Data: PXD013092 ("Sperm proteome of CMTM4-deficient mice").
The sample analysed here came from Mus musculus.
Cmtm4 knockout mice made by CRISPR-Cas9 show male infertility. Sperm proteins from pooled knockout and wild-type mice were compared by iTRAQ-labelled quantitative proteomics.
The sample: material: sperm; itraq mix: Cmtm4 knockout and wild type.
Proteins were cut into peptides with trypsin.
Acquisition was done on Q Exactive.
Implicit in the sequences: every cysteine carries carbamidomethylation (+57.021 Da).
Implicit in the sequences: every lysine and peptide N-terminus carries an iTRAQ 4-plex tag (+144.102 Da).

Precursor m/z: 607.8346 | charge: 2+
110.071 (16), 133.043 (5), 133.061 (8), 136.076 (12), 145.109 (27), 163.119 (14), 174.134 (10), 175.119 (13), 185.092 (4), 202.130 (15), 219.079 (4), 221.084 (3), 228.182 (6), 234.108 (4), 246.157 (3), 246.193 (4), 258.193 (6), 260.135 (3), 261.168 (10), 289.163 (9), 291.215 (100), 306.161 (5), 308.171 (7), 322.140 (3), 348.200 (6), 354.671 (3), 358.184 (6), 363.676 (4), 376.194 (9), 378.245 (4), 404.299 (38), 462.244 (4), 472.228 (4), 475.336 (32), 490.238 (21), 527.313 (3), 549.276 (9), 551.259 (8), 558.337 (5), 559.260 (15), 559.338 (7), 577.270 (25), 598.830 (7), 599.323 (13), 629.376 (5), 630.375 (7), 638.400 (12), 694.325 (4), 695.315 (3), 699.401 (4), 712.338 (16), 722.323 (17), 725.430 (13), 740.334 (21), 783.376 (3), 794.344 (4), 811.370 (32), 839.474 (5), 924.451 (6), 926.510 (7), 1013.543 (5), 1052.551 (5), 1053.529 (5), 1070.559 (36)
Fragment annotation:
136.076	Y immonium
145.109	intact tag
174.134	a1
202.130	b1
261.168	a2
289.163	b2
291.215	y1
322.140	SYA internal
348.200	a3
358.184	b3-H2O
376.194	b3
404.299	y2
462.244	a4
472.228	b4-H2O
475.336	y3
490.238	b4
549.276	a5
559.260	b5-H2O
577.270	b5
598.830	precursor-H2O++
599.323	precursor-NH3++
638.400	y4
712.338	a6
722.323	b6-H2O
725.430	y5
740.334	b6
783.376	a7
794.344	b7-NH3
811.370	b7
839.474	y6
924.451	b8
926.510	y7
1013.543	y8
Match: GSSNSYAIK
Posterior probability: 99%
Elemental formula: C47[13C]6H87N13[15N]2O17
Theoretical neutral mass: 1213.6546 Da
Error: +0.0 ppm
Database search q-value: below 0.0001
Protein: Small ribosomal subunit protein uS7 (Rps5, P97461)
Species: Mus musculus
Residues whose order the peaks leave open: none